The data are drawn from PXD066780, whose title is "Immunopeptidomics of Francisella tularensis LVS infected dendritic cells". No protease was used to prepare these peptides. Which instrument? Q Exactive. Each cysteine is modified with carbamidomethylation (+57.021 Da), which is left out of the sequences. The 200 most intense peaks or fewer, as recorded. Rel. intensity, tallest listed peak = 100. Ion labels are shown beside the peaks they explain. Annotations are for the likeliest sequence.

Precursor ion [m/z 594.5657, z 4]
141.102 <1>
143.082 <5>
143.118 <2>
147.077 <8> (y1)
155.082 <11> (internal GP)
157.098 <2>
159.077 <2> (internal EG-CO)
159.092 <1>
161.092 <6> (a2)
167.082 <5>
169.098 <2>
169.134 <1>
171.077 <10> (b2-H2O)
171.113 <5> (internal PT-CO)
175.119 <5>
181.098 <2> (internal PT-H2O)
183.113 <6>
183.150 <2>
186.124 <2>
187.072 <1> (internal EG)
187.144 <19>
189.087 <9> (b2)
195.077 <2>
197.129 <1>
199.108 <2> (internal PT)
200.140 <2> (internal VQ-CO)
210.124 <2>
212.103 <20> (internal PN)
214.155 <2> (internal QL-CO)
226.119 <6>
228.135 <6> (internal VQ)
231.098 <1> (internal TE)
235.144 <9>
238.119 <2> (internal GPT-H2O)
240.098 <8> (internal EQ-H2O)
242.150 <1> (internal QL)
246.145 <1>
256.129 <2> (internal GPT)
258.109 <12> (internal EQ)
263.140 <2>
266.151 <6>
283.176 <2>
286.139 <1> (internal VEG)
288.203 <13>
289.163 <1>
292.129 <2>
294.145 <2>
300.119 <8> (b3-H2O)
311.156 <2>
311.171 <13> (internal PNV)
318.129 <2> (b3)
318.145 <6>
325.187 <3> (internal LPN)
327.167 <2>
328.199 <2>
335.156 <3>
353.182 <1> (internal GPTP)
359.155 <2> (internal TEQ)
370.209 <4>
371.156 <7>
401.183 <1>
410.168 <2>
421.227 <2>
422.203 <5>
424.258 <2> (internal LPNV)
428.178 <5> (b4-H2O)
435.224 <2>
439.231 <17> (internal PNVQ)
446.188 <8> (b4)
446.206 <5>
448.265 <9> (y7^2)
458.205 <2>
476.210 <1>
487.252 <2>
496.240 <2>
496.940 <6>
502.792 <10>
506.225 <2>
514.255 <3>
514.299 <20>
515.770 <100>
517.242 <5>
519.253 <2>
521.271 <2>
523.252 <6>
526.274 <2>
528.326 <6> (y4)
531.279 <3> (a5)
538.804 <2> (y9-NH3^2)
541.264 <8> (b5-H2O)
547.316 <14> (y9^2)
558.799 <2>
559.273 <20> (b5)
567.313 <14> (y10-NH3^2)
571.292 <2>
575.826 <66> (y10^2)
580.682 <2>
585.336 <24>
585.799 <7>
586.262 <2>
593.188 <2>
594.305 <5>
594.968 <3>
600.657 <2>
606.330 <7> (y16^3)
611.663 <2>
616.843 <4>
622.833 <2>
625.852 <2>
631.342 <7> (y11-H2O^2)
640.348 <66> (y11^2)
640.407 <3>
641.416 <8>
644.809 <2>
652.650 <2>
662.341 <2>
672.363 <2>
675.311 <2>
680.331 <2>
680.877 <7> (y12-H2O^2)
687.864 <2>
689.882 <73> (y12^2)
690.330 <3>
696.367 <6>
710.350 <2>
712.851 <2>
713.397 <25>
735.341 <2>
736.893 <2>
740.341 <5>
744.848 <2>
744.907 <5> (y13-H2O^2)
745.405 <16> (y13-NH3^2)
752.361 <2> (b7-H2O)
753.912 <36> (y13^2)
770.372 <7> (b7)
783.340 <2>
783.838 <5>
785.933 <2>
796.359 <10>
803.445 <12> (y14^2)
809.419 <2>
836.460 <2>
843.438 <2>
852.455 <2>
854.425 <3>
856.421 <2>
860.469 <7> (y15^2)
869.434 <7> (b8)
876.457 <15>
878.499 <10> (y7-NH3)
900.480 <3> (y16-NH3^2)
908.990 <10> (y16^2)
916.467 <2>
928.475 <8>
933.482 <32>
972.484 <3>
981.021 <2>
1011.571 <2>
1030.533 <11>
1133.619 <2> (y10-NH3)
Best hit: STEQLPNVQVEGPTPNRPRKQ
Match confidence: 0.99
Also possible: n/a
Elemental formula: C100H167N33O34; Precursor error: -0.7 ppm; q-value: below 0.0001